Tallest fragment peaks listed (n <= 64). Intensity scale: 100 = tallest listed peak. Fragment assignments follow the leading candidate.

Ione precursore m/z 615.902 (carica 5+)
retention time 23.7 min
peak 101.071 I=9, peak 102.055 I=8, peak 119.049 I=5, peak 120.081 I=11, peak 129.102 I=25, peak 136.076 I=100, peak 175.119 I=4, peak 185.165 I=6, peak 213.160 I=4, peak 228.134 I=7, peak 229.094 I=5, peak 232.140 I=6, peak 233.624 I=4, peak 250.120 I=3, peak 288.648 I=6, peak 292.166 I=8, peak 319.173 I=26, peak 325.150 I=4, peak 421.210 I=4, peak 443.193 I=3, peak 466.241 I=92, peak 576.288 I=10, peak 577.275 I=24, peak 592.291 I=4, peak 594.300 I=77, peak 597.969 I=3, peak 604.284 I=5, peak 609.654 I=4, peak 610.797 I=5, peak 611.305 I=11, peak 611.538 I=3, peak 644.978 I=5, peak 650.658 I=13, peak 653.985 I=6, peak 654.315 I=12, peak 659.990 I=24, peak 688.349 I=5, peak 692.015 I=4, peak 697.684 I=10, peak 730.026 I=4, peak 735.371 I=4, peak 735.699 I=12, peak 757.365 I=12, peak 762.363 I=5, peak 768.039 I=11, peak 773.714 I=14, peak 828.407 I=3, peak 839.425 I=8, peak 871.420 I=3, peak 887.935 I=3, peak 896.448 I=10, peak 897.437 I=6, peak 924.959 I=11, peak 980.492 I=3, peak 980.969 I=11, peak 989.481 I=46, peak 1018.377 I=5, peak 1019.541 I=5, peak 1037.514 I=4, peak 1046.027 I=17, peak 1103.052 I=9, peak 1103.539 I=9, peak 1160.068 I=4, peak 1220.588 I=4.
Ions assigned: y1+ +R (175.119), y2+ +G (232.140), y3+ +S (319.173), y4+ +F (466.241), y4++ (233.624), y5+ +Q (594.300), y6+ +Y (757.365), b2+ +YK (292.166), b3+ +E (421.210), b11+ (1220.588), b11++ (610.797), b15++ (839.425), b16++ +N (896.448), b16+++ (597.969), b17++ +G (924.959), b18++ +E (989.481), b18+++ (659.990), b19++ +L (1046.027), b19+++ (697.684), b20++ +N (1103.052), b20+++ (735.699), b21++ +N (1160.068), b21+++ (773.714), y5-H2O+ (576.288), y5-NH3+ (577.275), y5-H2O++ (288.648), b16-NH3++ (887.935), b18-NH3++ (980.969), b19-NH3++ (1037.514), int(LN) (228.134), int(NN) (229.094), imm(Q) (101.071), imm(E) (102.055), imm(F) (120.081), imm(Y) (136.076)
First choice: YKESQKDNGGIKESLNGELNNYQFSGR (near certain, 99%)
Chemical formula: C131H203N39O47; Theoretical neutral mass: 3074.4694 Da; Matched intensity: 77%; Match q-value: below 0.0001; Protein: Glycoside hydrolase family 31 (Amuc_1008, B2UQU9); Measured neutral mass: 3074.474 Da

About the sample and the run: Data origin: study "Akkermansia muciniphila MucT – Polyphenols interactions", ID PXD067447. The sample comes from Akkermansia muciniphila ATCC BAA-835. Protease: trypsin. Instrument = Orbitrap Exploris 480; fragmentation = HCD.